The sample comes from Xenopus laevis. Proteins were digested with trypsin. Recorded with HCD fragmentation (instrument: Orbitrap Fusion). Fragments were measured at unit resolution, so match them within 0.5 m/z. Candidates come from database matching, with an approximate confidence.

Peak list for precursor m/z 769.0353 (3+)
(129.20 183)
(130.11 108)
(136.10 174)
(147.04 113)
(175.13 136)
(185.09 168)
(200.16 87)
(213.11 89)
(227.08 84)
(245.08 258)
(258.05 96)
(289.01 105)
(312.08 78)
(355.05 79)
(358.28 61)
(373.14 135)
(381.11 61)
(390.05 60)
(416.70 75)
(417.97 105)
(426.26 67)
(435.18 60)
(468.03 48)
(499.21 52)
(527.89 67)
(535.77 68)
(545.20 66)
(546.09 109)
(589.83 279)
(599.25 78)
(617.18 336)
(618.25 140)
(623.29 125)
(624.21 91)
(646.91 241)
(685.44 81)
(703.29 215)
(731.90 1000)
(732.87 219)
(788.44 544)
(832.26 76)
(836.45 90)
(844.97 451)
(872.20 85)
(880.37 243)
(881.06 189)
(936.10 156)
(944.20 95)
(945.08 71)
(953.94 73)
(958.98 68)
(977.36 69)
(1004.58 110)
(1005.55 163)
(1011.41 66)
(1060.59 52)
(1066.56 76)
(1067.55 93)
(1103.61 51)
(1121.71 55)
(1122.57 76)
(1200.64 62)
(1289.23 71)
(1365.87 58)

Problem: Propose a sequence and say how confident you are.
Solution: [+42.0106]-MDEQALLGLNPNASADYRER
Probability: 0.99

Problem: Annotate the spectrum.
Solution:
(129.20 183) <?>
(130.11 108) <?>
(136.10 174) <imm Y>
(147.04 113) <?>
(175.13 136) <y1>
(185.09 168) <?>
(200.16 87) <?>
(213.11 89) <?>
(227.08 84) <?>
(245.08 258) <?>
(258.05 96) <?>
(289.01 105) <b2>
(312.08 78) <y4++>
(355.05 79) <?>
(358.28 61) <?>
(373.14 135) <?>
(381.11 61) <?>
(390.05 60) <a3>
(416.70 75) <?>
(417.97 105) <b3>
(426.26 67) <?>
(435.18 60) <?>
(468.03 48) <?>
(499.21 52) <?>
(527.89 67) <?>
(535.77 68) <?>
(545.20 66) <?>
(546.09 109) <b4>
(589.83 279) <y10++>
(599.25 78) <b5-H2O>
(617.18 336) <b5>
(618.25 140) <b5 iso1>
(623.29 125) <y4>
(624.21 91) <?>
(646.91 241) <y11++>
(685.44 81) <?>
(703.29 215) <y12++>
(731.90 1000) <y13++>
(732.87 219) <?>
(788.44 544) <y14++>
(832.26 76) <?>
(836.45 90) <?>
(844.97 451) <y15++>
(872.20 85) <?>
(880.37 243) <y16++>
(881.06 189) <?>
(936.10 156) <?>
(944.20 95) <?>
(945.08 71) <?>
(953.94 73) <?>
(958.98 68) <?>
(977.36 69) <?>
(1004.58 110) <?>
(1005.55 163) <?>
(1011.41 66) <?>
(1060.59 52) <?>
(1066.56 76) <y19++>
(1067.55 93) <?>
(1103.61 51) <?>
(1121.71 55) <?>
(1122.57 76) <?>
(1200.64 62) <?>
(1289.23 71) <?>
(1365.87 58) <?>

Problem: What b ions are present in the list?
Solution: b2, b3, b4 and b5.